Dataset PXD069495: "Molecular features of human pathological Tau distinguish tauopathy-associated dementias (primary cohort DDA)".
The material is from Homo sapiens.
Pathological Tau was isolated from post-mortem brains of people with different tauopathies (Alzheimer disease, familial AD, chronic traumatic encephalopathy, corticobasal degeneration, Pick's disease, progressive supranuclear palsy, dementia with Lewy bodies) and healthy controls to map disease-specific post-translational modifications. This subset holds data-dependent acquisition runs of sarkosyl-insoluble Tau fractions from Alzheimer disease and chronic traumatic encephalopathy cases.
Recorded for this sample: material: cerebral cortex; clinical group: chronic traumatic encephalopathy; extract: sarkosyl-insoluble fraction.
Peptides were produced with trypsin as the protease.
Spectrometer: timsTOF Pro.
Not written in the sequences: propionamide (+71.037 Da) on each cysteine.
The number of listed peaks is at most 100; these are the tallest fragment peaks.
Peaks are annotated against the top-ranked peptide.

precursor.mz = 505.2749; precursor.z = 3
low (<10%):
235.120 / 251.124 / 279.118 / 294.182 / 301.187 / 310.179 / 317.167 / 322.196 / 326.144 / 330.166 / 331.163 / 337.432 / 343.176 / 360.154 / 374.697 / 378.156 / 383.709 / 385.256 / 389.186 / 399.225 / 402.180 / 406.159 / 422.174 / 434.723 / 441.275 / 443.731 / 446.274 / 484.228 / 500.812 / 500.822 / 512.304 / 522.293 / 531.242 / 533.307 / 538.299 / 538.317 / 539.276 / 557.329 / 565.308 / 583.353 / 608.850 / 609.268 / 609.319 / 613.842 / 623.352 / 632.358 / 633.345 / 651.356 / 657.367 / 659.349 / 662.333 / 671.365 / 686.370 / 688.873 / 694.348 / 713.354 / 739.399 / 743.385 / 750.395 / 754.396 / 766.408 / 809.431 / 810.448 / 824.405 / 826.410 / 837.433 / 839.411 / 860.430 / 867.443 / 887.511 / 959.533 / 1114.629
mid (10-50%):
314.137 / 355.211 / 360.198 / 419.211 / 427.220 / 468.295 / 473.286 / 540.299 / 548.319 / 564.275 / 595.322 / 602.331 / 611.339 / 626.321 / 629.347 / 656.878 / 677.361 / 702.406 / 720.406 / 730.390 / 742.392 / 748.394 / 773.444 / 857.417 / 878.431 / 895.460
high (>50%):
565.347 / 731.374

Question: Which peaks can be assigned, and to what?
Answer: 419.211 y3, 629.347 y5, 766.408 y6, 383.709 y6++, 837.433 y7, 688.873 y12++, 235.120 b2, 564.275 b5, 677.361 b6, 748.394 b7, 374.697 b7++, 355.211 y3-CH4SO, 402.180 y3-NH3, 468.295 y4-CH4SO, 565.347 y5-CH4SO, 702.406 y6-CH4SO, 773.444 y7-CH4SO, 656.878 y12-CH4SO++, 659.349 b6-H2O, 730.390 b7-H2O, 867.443 b8-H2O, 720.406 a7, 314.137 internal-PTD, 330.166 internal-TDL, 427.220 internal-PTDL, 611.339 internal-PTDLLA

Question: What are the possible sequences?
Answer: HPTDLLAHPLPM[+15.9949]R (confidence 0.99)
Likely co-fragmented peptide: MFEELGQR, charge 2, m/z 505.25; its peaks: 279.118 b2, 360.198 y3, 473.286 y4, 602.331 y5, 731.374 y6